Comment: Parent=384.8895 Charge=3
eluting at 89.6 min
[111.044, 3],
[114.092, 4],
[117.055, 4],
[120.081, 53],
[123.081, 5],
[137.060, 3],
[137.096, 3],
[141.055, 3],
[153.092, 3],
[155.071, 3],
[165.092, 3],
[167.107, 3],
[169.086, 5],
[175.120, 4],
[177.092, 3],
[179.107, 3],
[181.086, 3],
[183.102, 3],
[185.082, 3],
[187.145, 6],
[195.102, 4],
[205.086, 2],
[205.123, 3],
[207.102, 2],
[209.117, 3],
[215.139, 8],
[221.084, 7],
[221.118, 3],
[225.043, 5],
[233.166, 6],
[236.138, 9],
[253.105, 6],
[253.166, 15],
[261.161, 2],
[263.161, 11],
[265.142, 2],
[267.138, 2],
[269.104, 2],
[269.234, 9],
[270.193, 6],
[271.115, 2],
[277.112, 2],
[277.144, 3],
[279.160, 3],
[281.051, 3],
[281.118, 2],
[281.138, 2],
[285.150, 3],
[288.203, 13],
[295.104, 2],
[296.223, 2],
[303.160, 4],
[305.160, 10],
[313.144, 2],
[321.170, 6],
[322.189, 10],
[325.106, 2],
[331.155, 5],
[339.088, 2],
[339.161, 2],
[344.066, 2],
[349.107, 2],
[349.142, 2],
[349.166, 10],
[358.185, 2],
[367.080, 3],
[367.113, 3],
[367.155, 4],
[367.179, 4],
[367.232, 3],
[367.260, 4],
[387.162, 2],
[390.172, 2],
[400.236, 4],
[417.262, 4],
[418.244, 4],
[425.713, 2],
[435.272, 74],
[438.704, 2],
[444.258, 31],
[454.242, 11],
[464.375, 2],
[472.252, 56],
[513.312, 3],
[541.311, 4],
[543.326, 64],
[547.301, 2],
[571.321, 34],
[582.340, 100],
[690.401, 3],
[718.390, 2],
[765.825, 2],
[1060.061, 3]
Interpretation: LRDSVFLRF [99%]
PTMs: none
Molecular formula: C54H85N15O13
Error: +1.3 ppm
Bonds covered: 5 of 8
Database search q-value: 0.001
From protein: Nuclear pore complex protein Nup205 (NUP205, Q92621)
Protein positions: 739-747
Taxon: Homo sapiens
Precursor neutral mass: 1151.647 Da
Fragment matches: 120.081 is imm(F), 233.166 is int(FL-28), 253.166 is b_2-17, 261.161 is int(FL), 270.193 is b_2, 305.160 is y_2-17, 322.189 is y_2, 417.262 is y_3-18, 418.244 is y_3-17, 435.272 is y_3, 444.258 is a_4, 454.242 is b_4-18, 472.252 is b_4, 543.326 is a_5, 571.321 is b_5, 582.340 is y_4, 718.390 is b_6

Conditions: Sampled organism(s): Homo sapiens. Sample details: material: primary tumor tissue (colon); clinical group: colorectal adenocarcinoma; extract: HLA class I peptides (W6/32 immunoprecipitation). There was no protease digestion in this experiment. Recorded on Orbitrap Ascend.